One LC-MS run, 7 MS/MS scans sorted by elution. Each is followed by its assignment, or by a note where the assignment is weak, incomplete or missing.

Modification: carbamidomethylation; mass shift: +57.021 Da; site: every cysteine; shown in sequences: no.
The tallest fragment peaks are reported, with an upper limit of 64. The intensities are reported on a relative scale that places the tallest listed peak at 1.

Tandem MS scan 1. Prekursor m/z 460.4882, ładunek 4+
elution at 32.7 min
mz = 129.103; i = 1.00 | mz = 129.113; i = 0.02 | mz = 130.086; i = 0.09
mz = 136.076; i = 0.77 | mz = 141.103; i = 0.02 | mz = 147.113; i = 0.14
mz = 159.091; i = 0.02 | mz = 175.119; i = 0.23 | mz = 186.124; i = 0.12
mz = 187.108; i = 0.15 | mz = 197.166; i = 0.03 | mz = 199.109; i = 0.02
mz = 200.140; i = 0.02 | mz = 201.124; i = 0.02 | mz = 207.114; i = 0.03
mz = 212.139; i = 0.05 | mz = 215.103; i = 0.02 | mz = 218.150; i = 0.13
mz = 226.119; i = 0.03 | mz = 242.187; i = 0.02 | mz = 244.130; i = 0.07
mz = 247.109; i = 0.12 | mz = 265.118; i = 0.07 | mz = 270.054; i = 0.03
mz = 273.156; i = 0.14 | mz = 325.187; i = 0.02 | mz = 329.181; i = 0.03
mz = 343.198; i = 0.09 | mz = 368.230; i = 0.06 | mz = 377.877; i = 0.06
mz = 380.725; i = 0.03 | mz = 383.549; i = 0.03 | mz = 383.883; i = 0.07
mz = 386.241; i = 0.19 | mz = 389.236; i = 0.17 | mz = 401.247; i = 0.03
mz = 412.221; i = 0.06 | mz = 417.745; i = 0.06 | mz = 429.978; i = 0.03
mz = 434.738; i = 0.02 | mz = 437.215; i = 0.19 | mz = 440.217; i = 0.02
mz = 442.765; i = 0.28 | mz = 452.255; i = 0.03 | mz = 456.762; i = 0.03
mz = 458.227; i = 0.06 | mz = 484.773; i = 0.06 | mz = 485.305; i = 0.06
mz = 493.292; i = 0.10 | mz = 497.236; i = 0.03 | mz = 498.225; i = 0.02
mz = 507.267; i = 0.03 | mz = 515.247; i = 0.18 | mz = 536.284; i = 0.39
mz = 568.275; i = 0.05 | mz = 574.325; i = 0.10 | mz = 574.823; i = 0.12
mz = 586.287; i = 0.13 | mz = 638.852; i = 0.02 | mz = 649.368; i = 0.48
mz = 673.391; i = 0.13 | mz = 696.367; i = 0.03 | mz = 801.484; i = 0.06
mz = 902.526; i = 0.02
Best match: no confident match

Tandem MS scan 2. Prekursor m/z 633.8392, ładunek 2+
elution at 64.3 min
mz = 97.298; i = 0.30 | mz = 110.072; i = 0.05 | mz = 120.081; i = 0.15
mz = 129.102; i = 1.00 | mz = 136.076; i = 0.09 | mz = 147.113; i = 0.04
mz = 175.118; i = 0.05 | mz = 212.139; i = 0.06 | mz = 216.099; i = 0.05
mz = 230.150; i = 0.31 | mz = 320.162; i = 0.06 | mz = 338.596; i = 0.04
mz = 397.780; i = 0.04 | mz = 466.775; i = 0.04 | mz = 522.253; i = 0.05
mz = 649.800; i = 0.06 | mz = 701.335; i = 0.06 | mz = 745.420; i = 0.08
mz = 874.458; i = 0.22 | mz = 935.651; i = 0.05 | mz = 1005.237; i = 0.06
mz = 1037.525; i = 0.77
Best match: TKYETELNLR
Match probability: 85%
Intensity explained: 45%
Ion assignments: 136.076 immonium Y, 175.118 y1, 212.139 b2-H2O, 230.150 b2, 522.253 b4, 745.420 y6, 874.458 y7, 1037.525 y8

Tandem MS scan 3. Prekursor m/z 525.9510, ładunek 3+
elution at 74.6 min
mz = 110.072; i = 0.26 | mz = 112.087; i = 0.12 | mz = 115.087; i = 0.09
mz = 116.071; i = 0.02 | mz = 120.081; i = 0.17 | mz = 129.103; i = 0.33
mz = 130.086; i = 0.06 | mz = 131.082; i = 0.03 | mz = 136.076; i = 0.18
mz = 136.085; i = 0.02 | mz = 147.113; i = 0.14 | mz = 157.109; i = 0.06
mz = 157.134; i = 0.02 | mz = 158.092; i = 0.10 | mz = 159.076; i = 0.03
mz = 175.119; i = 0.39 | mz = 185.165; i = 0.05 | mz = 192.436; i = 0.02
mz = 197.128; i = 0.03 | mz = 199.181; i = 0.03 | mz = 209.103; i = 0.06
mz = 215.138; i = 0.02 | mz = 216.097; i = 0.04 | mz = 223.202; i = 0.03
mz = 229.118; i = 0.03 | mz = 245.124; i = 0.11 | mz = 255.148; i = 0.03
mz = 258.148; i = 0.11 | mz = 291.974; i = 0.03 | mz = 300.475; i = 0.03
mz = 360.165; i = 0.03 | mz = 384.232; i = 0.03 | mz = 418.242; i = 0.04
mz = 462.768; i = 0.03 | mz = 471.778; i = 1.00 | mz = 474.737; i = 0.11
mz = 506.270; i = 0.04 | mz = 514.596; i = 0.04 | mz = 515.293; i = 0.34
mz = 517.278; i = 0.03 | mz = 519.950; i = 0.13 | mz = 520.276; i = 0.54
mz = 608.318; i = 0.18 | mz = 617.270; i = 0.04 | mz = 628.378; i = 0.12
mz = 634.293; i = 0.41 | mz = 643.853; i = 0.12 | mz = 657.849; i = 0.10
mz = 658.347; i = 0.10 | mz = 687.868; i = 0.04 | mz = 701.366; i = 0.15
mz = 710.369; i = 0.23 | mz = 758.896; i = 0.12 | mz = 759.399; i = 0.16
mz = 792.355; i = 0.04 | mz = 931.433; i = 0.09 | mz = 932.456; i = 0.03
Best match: RGFSAN[Deamidated]SARLPGVSR
Match probability: 98%
Intensity explained: 69%
Ion assignments: 112.087 immonium R-NH3, 120.081 immonium F, 131.082 int(SA-CO), 157.109 y1-H2O, 158.092 y1-NH3, 159.076 int(SA), 175.119 y1, 245.124 y2-NH3, 258.148 y5++, 384.232 y7-NH3++, 418.242 y4, 462.768 y9-H2O++, 471.778 y9++, 474.737 b9++, 515.293 y5, 519.950 parent-H2O+++, 520.276 parent-NH3+++, 608.318 b12++, 617.270 b6-NH3, 628.378 y6, 634.293 b6, 657.849 b13++, 658.347 b13++ isotope, 701.366 b14++, 710.369 y14++, 792.355 b8, 931.433 b9-NH3

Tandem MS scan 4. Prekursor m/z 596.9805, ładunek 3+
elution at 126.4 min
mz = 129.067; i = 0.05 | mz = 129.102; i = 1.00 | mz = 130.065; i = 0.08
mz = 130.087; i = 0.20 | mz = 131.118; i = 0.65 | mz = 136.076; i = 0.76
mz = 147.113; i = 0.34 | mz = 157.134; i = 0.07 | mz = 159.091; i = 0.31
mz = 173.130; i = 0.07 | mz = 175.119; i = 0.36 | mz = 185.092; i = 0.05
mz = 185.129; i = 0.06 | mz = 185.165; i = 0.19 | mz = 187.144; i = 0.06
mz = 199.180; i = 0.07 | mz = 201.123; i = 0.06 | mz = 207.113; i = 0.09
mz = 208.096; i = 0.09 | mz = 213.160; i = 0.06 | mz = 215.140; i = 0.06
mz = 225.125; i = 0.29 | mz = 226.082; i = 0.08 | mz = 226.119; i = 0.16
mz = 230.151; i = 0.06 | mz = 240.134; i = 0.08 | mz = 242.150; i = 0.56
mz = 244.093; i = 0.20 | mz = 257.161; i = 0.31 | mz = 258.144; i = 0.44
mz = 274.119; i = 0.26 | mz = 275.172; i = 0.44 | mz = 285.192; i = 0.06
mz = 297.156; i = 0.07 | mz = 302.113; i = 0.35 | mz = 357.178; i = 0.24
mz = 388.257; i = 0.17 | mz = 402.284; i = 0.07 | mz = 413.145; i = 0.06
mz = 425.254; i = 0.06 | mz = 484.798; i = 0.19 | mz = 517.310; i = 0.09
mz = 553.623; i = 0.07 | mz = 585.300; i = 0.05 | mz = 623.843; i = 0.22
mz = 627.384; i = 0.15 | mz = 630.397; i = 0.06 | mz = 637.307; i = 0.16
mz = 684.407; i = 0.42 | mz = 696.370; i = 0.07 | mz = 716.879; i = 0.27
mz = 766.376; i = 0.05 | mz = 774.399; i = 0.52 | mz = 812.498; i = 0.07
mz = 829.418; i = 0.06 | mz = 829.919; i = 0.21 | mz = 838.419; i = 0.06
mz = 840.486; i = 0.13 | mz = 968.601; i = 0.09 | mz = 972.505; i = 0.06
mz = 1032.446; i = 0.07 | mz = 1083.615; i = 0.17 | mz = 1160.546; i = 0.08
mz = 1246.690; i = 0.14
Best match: IQDWYDKK[Formyl]GPAAIQK
Match probability: 50%
Other possibilities: IQDWYDK[Formyl]KGPAAIQK, 35%
Ion assignments under the best match: 129.102 y1-H2O, 130.087 y1-NH3, 136.076 immonium Y, 147.113 y1, 157.134 int(AI-CO), 159.091 immonium W, 185.129 int(AI), 225.125 b2-NH3, 226.119 int(GPA), 230.151 y4++, 240.134 int(PAA), 242.150 b2, 244.093 int(QD), 257.161 y2-H2O, 258.144 y2-NH3, 274.119 int(DW-CO), 275.172 y2, 285.192 int(KK[Formyl]), 297.156 int(GPAA), 302.113 int(DW), 357.178 b3, 388.257 y3, 484.798 y9++, 623.843 y11++, 627.384 y6, 684.407 y7, 716.879 y12++, 774.399 y13++, 829.418 y14-H2O++, 829.919 y14-NH3++, 838.419 y14++, 840.486 y8, 968.601 y9, 1083.615 y10, 1246.690 y11

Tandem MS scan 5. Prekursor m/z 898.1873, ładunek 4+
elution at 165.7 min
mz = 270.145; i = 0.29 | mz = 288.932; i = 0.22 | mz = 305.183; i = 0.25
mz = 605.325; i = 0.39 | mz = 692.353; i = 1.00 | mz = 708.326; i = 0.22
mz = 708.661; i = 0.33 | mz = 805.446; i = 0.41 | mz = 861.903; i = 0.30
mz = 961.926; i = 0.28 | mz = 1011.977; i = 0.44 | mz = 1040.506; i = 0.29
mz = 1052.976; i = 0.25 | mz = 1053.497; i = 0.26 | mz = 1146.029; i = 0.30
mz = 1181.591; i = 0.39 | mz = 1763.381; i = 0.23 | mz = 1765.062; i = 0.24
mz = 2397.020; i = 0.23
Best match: KLLEGEECRM[Oxidation]SGDLSSNVTVSVTSSTISSNVASK selected as M+1
Match probability: 15%
Other possibilities: KLLEGEECRM[Oxidation]SGDLSSN[Deamidated]VTVSVTSSTISSNVASK, 10%; KLLEGEECR[Deamidated]M[Oxidation]SGDLSSNVTVSVTSSTISSNVASK, 5%
Ion assignments under the best match: 305.183 y3, 605.325 y6, 692.353 y7, 708.326 b19+++, 708.661 b19+++ isotope, 805.446 y8, 961.926 b17++, 1052.976 b19-H2O++, 1146.029 b21-H2O++, 1181.591 y12

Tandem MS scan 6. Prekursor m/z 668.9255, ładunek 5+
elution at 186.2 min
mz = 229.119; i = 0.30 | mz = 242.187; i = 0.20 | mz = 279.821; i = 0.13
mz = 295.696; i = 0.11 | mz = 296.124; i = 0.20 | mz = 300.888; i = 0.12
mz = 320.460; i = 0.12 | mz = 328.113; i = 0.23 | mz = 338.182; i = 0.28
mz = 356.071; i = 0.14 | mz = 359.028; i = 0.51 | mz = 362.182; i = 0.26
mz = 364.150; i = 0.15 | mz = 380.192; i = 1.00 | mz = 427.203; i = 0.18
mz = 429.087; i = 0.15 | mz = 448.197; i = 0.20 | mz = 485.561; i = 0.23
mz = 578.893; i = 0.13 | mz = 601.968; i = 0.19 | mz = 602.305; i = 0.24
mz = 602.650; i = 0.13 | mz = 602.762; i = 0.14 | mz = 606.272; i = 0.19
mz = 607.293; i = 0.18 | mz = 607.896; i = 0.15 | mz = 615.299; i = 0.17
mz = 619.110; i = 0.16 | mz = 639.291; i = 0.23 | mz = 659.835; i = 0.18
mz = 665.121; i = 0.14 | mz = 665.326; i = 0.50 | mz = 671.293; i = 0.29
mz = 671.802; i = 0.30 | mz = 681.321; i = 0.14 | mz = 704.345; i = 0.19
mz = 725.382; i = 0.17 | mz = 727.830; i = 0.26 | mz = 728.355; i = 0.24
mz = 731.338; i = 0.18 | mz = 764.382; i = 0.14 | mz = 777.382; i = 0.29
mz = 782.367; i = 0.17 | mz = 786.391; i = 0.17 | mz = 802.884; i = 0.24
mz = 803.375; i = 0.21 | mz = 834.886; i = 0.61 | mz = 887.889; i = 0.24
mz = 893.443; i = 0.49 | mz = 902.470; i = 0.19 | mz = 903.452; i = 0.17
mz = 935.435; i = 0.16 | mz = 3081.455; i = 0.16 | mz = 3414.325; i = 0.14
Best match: ELHPVLKNPDDPDTVDVIMHM[Oxidation]LDRDHDR selected as M+2
Match probability: 55%
Other possibilities: ELHPVLKNPDDPDTVDVIM[Oxidation]HMLDRDHDR selected as M+2, 35%
Ion assignments under the best match: 328.113 int(PDD), 362.182 b3-H2O, 380.192 b3, 427.203 y3, 485.561 y11+++, 639.291 y10-CH4SO++, 665.121 parent-NH3^5, 665.326 parent-NH3^5 isotope, 671.293 y10++, 727.830 y11++, 777.382 y12++, 786.391 b14++, 802.884 y13-CH4SO++, 834.886 y13++, 893.443 b16++

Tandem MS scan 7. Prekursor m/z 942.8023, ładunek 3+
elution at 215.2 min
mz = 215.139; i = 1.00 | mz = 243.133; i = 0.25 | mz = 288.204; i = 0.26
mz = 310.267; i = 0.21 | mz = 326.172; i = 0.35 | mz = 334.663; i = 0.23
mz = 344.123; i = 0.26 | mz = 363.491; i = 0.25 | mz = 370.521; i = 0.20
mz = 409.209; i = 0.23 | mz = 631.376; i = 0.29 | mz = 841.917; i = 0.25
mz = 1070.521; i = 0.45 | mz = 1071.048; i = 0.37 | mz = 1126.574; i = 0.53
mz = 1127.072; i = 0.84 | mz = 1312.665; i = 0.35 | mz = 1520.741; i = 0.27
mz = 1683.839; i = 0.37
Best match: ELTTEIDNNIEQ[Deamidated]ISSYKSEITELR
Match probability: 35%
Other possibilities: ELTTEIDN[Deamidated]NIEQISSYKSEITELR, 25%; ELTTEIDNN[Deamidated]IEQISSYKSEITELR, 25%
Ion assignments under the best match: 215.139 a2, 243.133 b2, 288.204 y2, 326.172 b3-H2O, 631.376 y5, 1070.521 y18++, 1127.072 y19++, 1312.665 y11, 1683.839 y14

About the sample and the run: The sample derives from Escherichia coli. Sample details: material: seawater plankton. Protease: trypsin. Measurements were performed with Q Exactive as the instrument.